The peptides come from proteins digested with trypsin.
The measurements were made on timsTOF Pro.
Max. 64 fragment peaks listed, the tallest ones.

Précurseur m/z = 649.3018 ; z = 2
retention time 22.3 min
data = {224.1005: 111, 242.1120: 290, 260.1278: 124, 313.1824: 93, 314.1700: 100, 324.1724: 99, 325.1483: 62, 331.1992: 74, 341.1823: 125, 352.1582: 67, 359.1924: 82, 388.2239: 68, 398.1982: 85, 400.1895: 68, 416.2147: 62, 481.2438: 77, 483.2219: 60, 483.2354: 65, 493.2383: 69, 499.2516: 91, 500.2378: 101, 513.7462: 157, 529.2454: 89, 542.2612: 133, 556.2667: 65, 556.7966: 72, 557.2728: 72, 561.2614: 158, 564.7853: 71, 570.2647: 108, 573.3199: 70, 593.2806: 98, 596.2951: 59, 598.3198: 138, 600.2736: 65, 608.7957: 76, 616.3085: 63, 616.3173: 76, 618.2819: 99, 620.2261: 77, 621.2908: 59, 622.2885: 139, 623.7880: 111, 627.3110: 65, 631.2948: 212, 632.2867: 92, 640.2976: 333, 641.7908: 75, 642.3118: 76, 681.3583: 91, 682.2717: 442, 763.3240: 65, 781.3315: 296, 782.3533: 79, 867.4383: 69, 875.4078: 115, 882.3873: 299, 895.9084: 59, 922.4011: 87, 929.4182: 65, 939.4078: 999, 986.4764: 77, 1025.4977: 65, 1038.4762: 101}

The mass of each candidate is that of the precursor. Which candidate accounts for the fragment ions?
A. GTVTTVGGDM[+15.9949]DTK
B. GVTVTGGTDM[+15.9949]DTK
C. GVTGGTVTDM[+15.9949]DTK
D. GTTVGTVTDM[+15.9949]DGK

GTTVGTVTDM[+15.9949]DGK, candidate D.

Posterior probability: 0.99
Labelled peaks: 242.1120 b3-H2O, 331.1992 a4, 341.1823 b4-H2O, 359.1924 b4, 416.2147 b5, 499.2516 b6-H2O, 561.2614 y11-H2O++, 570.2647 y11++, 598.3198 b7-H2O, 640.2976 precursor-H2O++, 682.2717 y6, 763.3240 y7-H2O, 875.4078 y9-CH4SO, 882.3873 y8, 939.4078 y9, 1038.4762 y10